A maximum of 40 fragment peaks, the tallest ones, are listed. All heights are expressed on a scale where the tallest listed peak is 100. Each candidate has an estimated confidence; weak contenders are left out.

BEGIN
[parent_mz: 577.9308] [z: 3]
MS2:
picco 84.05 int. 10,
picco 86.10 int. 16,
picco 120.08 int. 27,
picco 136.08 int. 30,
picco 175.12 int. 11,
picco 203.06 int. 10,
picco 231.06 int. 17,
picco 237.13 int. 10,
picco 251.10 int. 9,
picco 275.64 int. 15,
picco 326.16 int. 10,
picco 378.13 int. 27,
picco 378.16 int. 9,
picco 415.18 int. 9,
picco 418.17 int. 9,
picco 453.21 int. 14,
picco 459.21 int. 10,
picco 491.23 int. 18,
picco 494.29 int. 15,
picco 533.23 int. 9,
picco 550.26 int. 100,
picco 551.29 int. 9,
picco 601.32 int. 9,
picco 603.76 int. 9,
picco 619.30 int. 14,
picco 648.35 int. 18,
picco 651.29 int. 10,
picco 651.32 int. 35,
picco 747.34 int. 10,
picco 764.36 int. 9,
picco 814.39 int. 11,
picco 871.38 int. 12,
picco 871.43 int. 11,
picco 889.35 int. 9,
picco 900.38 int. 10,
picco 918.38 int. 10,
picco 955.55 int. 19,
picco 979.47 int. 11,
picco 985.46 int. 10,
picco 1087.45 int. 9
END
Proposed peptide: DDFLQQNGYTPYDR
Probability correct: 0.90
Elemental formula: C76H106N20O27
Intensity explained: 57%
Cleavages seen: 8 of 13
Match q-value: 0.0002
Protein's organism: Homo sapiens
Residues the ladder does not order: L4-Q6, Y12-R14
Peak annotations: 86.10 immonium L/I, 120.08 immonium F, 136.08 immonium Y, 203.06 a2, 231.06 b2, 275.64 y4(2+), 326.16 y5(2+), 378.13 b3, 453.21 y3, 533.23 y4-17, 550.26 y4, 651.32 y5, 747.34 b6, 871.38 y7, 900.38 b8-18, 918.38 b8

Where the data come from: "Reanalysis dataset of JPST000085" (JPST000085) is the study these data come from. The sample was prepared from Homo sapiens. Sample details: strain: 585A1 induced pluripotent stem cell line; material: cells. Protease: trypsin. The measurements were made on TripleTOF 5600.